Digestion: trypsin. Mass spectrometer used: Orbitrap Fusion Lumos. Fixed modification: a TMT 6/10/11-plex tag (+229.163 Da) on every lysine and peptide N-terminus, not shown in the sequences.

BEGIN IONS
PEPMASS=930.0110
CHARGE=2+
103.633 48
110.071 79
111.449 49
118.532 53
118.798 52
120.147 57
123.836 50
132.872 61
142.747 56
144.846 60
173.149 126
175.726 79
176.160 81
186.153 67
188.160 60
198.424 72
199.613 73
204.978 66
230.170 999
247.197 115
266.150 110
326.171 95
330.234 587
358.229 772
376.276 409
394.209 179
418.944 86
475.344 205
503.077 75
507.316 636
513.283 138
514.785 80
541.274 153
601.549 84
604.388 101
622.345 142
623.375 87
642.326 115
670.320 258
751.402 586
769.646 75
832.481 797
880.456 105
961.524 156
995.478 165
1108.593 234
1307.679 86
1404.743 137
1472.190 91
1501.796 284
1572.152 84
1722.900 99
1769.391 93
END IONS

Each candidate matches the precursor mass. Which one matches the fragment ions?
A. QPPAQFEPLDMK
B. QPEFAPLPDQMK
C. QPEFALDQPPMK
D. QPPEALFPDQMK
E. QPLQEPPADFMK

Choice A (QPPAQFEPLDMK).

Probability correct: 99%
Interpreted peaks: y1 +K (376.276) | y2 +M (507.316) | y3 +D (622.345) | y5 +PL (832.481) | y6 +E (961.524) | y7 +F (1108.593) | y9 +AQ (1307.679) | y10 +P (1404.743) | y11 +P (1501.796) | y11 2+ (751.402) | b1 +Q (358.229) | b4 +PPA (623.375) | a1 (330.234) | int(PPA) (266.150) | int(PLD) (326.171) | int(PPAQ) (394.209) | int(PPAQF) (541.274) | int(PPAQFE) (670.320) | whole tag (230.170)